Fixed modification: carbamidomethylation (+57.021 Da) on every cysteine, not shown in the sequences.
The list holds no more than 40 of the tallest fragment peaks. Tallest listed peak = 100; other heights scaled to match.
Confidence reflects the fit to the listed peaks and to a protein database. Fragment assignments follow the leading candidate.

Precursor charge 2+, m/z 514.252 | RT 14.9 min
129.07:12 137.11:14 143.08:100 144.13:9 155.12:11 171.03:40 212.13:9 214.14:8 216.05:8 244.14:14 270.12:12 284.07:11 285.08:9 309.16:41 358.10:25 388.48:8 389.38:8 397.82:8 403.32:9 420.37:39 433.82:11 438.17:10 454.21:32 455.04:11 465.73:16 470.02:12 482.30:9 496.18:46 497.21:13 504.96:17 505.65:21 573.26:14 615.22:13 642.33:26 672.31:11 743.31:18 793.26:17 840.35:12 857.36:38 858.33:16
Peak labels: 143.08 a(2); 309.16 y(3); 171.03 b(2); 857.36 y(8); 642.33 y(6); 358.10 a(4); 743.31 y(7); 858.33 y(8) 13C; 573.26 b(6)-NH3; 137.11 y(1)-H2O; 840.35 y(8)-NH3; 155.12 y(1); 438.17 y(4); 212.13 y(2); 285.08 b(3)
ID: AVNTGM[Oxidation]EPGK[Label:13C(6)15N(2)], 99%
Chemical formula: C35[13C]6H70N10[15N]2O16S
Calculated monoisotopic mass: 1026.4895 Da
Matched intensity: 50%
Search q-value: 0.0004
Protein's organism: Saccharomyces cerevisiae
Measured neutral mass: 1026.489 Da

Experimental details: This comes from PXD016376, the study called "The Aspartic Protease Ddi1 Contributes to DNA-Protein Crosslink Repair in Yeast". The sample was taken from Saccharomyces cerevisiae. Conditions of this sample: material: chromatin fraction. The protein sample was treated with trypsin for digestion. Fragmentation: HCD; instrument: Orbitrap Fusion. Expect fragment mass errors of up to 0.5 m/z.